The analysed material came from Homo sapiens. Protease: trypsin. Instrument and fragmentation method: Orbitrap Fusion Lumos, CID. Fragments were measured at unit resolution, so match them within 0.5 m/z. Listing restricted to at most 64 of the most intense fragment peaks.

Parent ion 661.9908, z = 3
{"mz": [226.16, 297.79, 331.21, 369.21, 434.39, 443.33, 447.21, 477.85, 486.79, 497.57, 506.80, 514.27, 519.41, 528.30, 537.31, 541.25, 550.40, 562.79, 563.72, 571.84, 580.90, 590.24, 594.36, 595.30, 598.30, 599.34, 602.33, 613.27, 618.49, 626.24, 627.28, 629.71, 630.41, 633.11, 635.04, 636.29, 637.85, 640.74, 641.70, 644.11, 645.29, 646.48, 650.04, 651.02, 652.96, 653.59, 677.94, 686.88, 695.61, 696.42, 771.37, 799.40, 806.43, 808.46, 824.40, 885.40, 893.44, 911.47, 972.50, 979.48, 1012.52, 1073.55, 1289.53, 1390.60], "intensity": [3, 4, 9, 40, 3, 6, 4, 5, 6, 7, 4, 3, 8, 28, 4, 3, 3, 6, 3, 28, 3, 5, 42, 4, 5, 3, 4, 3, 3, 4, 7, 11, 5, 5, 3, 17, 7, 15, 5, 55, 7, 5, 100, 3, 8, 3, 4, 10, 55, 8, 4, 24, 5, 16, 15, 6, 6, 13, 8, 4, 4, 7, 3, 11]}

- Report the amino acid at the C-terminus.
  Arginine (R)

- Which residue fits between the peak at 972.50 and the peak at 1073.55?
  Taking the difference yields 101.05, in agreement with threonine (T), residue mass 101.05.

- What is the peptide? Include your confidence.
  (tmt)-TPGNGDGGSTSETPQPPR [99%]

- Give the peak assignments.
  297.79 y5²⁺
331.21 b1
369.21 y3
477.85 b9-H2O²⁺
486.79 b9²⁺
506.80 y9²⁺
528.30 b10-H2O²⁺
537.31 b10²⁺
550.40 y10²⁺
571.84 b11-H2O²⁺
580.90 b11²⁺
594.36 y5
595.30 y5 13C
636.29 b12-H2O²⁺
686.88 b13-H2O²⁺
695.61 b13²⁺ or y6
771.37 b6
799.40 b15-H2O²⁺
806.43 y7-H2O
808.46 b15²⁺
824.40 y7
885.40 b8
893.44 y8-H2O
911.47 y8
972.50 b9
1012.52 y9
1073.55 b10
1289.53 b12
1390.60 b13

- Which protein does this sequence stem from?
  Mortality factor 4-like protein 1 (MORF4L1, Q9UBU8), residues 156 to 173.